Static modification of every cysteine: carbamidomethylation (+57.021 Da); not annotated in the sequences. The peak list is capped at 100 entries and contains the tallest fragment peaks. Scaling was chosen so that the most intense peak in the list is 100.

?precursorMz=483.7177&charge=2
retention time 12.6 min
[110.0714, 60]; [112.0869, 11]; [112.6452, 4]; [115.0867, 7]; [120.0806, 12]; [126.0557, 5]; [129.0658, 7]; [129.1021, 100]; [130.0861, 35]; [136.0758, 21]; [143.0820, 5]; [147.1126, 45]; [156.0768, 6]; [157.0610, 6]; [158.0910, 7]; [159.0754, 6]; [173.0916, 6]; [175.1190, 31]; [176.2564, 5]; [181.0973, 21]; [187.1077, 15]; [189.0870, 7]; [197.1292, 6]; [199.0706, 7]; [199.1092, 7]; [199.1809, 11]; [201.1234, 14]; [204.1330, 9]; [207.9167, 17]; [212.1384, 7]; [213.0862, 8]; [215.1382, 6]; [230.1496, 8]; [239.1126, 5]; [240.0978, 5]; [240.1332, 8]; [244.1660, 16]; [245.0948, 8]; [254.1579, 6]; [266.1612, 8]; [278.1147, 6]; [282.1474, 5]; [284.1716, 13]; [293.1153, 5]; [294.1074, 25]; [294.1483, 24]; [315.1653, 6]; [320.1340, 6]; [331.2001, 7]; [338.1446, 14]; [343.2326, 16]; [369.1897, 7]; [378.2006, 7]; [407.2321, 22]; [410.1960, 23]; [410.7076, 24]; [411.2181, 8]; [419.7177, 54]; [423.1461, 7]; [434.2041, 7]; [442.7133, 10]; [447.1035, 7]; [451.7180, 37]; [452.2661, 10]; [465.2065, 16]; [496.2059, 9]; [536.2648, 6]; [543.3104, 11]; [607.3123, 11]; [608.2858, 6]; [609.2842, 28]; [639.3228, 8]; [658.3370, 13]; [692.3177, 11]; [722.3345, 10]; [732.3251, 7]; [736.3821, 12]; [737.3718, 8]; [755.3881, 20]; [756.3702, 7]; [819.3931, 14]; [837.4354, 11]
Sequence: M[Oxidation]PDAELM[Oxidation]K (confidence 0.99)
Modifications: oxidation on M1 and oxidation on M7
Theoretical neutral mass: 965.4198 Da
Precursor mass error: +1.1 ppm
Share of listed intensity explained: 41%
Bonds covered: 6 of 7
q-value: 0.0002
Measured neutral mass: 965.421 Da
Peak identities: y1-H2O 129.10 | y1-NH3 130.09 | y1 147.11 | b2-CH4SO 181.10 | y2-CH4SO 230.15 | b2 245.09 | y2 294.15 | y3-CH4SO 343.23 | y7-CH4SO++ 378.20 | y3 407.23 | y7++ 410.20 | parent-CH4SO++ 451.72 | b5-CH4SO 496.21 | y5-CH4SO 543.31 | y5 607.31 | b6-CH4SO 609.28 | y6-CH4SO 658.34 | y6 722.33 | y7-CH4SO 755.39 | y7 819.39

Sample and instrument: The sample was digested using trypsin. The mass spectrometer used was Q Exactive, with HCD as the fragmentation method.